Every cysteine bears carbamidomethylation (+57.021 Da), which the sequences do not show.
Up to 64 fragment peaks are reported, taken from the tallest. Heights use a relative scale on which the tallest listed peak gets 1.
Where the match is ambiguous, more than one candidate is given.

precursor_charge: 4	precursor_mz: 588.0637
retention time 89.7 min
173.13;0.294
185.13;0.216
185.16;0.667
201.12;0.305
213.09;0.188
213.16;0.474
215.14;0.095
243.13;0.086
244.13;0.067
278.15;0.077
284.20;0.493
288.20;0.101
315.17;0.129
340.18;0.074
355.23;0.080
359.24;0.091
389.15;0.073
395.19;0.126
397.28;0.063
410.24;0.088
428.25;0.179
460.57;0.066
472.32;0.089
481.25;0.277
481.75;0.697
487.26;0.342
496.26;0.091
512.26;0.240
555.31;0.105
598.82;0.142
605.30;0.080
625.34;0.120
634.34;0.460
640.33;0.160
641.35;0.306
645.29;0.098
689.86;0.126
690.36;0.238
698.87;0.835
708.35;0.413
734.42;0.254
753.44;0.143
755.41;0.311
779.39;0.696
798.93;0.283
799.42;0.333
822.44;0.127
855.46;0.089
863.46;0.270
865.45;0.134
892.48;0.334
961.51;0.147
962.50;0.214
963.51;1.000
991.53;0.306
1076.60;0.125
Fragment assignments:
278.15: y_2
512.26: y_4
625.34: y_5
753.44: y_6
555.31: y_10(2+)
598.82: y_11(2+)
634.34: y_12(2+)
698.87: y_13(2+)
755.41: y_14(2+)
798.93: y_15(2+)
855.46: y_16(2+)
961.51: y_18(2+)
641.35: y_18(3+)
201.12: b_2
428.25: b_5
640.33: b_7
689.86: y_13-H2O(2+)
690.36: y_13-NH3(2+)
410.24: b_5-H2O
822.44: b_9-H2O
173.13: a_2
244.13: SVG internal
315.17: SVGA internal
799.42: y_15(2+) iso1
Candidates, best first:
* ISVGAPDLSLEASEGGIKLPHMK: almost certain
Modifications: none
Calculated monoisotopic mass: 2348.2410 Da
Error: -6.5 ppm
Share of listed intensity explained: 39%
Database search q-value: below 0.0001
Precursor neutral mass: 2348.226 Da
Order not shown by the fragments: I1-S2, V3-A5, P6-D7, E14-I17, P20-H21, M22-K23
Probable second peptide in the scan: VLALAGFEVEK [z=2] - b_2 213.16, b_3 284.20, b_4 397.28, y_6 708.35, y_7 779.39, y_8 892.48, y_9 963.51, y_10 1076.60

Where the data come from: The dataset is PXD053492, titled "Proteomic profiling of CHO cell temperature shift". The biological source of the sample is Cricetulus griseus. Sample details: strain: CHO-K1 (monoclonal antibody producing); material: cells; medium: SFM-II; treatment: 37 °C (no shift). Enzymatic digestion was performed using trypsin. Acquisition details: instrument Orbitrap Eclipse, fragmentation HCD.